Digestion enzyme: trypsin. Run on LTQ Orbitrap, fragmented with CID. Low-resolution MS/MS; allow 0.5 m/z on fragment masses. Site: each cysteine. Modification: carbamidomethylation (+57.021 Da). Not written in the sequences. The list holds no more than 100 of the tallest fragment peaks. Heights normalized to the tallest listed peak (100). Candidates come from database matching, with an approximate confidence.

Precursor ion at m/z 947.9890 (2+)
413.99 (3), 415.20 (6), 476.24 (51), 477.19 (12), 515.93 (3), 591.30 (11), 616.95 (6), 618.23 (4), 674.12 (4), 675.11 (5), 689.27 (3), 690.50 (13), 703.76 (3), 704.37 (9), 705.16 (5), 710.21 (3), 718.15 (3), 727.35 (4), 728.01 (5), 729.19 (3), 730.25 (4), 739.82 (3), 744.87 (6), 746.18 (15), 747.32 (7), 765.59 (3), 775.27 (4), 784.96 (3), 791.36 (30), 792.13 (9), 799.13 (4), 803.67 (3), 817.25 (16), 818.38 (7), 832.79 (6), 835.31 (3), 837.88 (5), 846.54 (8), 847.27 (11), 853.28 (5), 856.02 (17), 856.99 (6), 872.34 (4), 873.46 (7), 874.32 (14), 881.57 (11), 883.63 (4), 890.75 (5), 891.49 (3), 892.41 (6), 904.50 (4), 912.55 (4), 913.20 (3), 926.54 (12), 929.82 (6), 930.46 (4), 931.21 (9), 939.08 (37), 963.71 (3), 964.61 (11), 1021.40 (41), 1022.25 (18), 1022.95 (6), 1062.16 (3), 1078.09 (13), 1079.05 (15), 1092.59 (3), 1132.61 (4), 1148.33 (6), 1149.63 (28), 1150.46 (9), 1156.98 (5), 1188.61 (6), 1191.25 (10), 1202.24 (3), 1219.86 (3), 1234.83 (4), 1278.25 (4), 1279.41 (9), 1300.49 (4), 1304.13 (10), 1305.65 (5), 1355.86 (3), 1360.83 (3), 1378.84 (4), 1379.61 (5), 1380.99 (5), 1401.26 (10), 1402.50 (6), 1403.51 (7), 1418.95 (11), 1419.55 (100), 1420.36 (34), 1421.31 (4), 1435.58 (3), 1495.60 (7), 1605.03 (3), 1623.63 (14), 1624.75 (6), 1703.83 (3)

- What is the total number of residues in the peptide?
  Residue count: 17.

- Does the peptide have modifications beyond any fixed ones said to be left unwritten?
  The answer is no.

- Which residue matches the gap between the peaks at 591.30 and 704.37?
  Observed 113.07, residue mass 113.08, matched to leucine or isoleucine (L/I).

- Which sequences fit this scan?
  LAESDTEKGFLLDGFPR 0.99

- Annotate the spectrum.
  476.24 y4+; 477.19 y4+ 13C; 591.30 y5+; 690.50 y12++; 704.37 y6+; 718.15 a7+; 746.18 b7+; 747.32 b7+ 13C; 791.36 y14++; 817.25 y7+; 818.38 y7+ 13C; 856.02 y15++; 874.32 b8+; 913.20 b9-H2O+; 931.21 b9+; 939.08 p-H2O++; 964.61 y8+; 1021.40 y9+; 1022.25 y9+ 13C; 1149.63 y10+; 1150.46 y10+ 13C; 1191.25 b11+; 1379.61 y12+; 1419.55 b13+; 1420.36 b13+ 13C; 1623.63 b15+; 1624.75 b15+ 13C; 1703.83 b16-NH3+

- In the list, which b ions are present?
  b7, b8, b9, b11, b13 and b15.